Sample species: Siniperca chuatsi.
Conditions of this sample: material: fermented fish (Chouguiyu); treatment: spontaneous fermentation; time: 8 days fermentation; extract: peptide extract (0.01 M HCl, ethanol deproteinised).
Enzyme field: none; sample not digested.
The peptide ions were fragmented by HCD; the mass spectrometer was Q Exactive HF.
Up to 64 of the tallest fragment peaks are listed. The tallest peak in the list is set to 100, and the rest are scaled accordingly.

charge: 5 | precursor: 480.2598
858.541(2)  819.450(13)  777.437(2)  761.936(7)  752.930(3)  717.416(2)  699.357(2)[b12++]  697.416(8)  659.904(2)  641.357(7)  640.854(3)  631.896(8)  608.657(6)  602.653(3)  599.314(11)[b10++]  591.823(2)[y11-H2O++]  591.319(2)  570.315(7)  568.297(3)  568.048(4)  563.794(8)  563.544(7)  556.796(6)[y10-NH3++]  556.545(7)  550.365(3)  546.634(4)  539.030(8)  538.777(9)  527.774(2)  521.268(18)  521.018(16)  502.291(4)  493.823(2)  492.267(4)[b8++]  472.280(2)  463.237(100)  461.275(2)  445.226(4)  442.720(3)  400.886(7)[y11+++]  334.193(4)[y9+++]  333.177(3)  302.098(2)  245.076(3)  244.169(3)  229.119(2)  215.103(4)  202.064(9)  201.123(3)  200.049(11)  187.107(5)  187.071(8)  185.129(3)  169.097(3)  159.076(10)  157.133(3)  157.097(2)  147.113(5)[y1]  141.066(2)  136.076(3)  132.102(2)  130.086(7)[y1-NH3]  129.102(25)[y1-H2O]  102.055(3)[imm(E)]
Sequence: RVRELEAEVDAEQRRGADAVK, 60%
Precursor neutral mass: 2396.263 Da